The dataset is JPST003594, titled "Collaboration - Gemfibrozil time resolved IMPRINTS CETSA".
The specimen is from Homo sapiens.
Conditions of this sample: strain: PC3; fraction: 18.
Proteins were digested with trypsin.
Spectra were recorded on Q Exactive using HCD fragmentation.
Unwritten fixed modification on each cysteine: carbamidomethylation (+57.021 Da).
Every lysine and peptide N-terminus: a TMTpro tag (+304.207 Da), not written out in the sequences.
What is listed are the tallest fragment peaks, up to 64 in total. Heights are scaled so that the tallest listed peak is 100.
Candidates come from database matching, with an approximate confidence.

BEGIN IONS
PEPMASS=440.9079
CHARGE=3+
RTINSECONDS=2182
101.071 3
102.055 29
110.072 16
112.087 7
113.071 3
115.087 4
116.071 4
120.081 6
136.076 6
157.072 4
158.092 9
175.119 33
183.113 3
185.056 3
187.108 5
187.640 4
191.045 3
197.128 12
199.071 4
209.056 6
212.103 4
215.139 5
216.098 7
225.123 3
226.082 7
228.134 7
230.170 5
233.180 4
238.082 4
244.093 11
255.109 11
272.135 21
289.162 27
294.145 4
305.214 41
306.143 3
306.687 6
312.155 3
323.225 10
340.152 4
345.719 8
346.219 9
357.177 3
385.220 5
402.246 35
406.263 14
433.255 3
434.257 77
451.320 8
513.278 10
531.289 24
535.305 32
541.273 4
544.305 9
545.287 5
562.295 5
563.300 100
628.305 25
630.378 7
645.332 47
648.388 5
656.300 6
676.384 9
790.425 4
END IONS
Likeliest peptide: EEINELNR (confidence 0.99)
Calculated monoisotopic mass: 1319.7006 Da
Precursor mass error: +1.0 ppm
Backbone bonds with an ion: 7 of 7
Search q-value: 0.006
Stretches of unproven order: none
Ions assigned: 175.119 (y1) | 289.162 (y2) | 402.246 (y3) | 531.289 (y4) | 645.332 (y5) | 434.257 (b1) | 563.300 (b2) | 676.384 (b3) | 790.425 (b4) | 158.092 (y1-NH3) | 272.135 (y2-NH3) | 385.220 (y3-NH3) | 513.278 (y4-H2O) | 628.305 (y5-NH3) | 545.287 (b2-H2O) | 406.263 (a1) | 535.305 (a2) | 648.388 (a3) | 216.098 (internal-NE-CO) | 226.082 (internal-NE-H2O) | 228.134 (internal-IN) | 244.093 (internal-NE) | 357.177 (internal-EIN) | 102.055 (E immonium) | 112.087 (R-NH3 immonium) | 305.214 (intact tag)